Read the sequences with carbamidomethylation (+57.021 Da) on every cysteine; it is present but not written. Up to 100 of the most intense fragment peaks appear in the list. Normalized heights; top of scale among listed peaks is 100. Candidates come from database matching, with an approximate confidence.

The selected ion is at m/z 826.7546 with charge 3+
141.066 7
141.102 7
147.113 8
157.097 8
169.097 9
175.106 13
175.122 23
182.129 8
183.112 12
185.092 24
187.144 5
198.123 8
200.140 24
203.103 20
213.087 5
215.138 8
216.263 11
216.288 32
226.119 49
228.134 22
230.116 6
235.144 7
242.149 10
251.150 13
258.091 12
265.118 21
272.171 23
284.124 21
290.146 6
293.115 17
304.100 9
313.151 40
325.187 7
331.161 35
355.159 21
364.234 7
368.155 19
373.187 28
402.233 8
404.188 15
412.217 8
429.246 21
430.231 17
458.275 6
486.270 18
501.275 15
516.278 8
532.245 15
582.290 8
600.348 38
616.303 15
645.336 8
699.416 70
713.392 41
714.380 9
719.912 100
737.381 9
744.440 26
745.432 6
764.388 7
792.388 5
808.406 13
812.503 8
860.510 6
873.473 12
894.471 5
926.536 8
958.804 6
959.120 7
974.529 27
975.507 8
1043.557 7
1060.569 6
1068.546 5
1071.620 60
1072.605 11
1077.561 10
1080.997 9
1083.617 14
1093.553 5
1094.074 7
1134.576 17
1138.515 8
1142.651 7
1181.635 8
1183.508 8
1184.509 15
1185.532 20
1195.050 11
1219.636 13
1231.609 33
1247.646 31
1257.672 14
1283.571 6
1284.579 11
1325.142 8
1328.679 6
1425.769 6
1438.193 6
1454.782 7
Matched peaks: y1 (175.122); y7 (744.440); y8 (873.473); y11 (1231.609); y11++ (616.303); b2 (293.115); b6 (764.388); b8 (974.529); b9 (1134.576); b10 (1247.646); a2 (265.118)
Likeliest peptide: YETTIRPICLPCTEGSIQALR
ID confidence: strong
Elemental formula: C106H176N30O34S2; Monoisotopic mass: 2477.2407 Da; Matched intensity: 15%; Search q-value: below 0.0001; Protein match: Complement factor B (CFB, P81187); Protein positions: 588-608

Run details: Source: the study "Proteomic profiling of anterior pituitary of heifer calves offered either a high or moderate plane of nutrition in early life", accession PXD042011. The analysed material came from Bos taurus. Experimental condition: material: anterior pituitary; time: 21 weeks of age. Digested with trypsin. How were the spectra acquired? On Q Exactive HF, using HCD.